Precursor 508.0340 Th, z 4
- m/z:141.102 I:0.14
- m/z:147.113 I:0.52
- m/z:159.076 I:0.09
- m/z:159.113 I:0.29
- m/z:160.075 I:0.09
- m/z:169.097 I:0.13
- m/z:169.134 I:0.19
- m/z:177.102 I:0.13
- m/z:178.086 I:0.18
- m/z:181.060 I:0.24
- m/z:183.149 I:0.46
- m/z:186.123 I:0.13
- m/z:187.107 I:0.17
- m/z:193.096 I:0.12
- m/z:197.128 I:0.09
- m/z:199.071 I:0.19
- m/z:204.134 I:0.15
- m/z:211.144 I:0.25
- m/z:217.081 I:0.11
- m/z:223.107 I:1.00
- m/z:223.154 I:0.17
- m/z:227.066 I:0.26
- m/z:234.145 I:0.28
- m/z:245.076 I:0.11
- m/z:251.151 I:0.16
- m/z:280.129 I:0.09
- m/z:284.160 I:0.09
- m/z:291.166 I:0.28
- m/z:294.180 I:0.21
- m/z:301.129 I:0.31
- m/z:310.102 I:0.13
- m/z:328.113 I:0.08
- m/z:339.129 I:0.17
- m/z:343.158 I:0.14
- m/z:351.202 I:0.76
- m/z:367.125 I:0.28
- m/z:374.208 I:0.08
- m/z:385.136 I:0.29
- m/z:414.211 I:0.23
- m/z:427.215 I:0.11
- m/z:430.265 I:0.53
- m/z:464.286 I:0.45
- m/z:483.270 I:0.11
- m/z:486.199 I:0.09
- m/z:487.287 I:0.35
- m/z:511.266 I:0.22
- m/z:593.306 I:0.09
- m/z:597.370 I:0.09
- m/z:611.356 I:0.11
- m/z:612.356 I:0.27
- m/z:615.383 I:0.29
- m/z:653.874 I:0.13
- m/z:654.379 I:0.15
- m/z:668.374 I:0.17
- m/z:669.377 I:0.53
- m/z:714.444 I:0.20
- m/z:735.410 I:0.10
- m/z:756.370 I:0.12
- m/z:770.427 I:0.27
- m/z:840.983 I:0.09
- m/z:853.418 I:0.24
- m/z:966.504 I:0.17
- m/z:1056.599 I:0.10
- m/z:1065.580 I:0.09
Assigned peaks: 147.113 = y1, 234.145 = y2, 430.265 = y4, 615.383 = y5, 714.444 = y6, 1056.599 = y9, 653.874 = y11^2, 735.410 = y12^2, 187.107 = b2, 597.370 = y5-18, 169.097 = b2-18, 159.113 = a2, 284.160 = int PVS, 343.158 = int IDN, 374.208 = int YPI, 414.211 = int IYH, 511.266 = int PIYH, 654.379 = y11^2 iso1
Sequence: VSYPIYHIDNIVK[Carbamidomethyl]PVSK
How sure: 55%
Could also be: VSYPIYHIDNIVKPVSK[Carbamidomethyl], 15%; anything else, 30%
The doubt is over which residue is modified.

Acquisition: Organism of origin: Escherichia coli. The proteins underwent trypsin digestion. Run on Q Exactive, fragmented with HCD.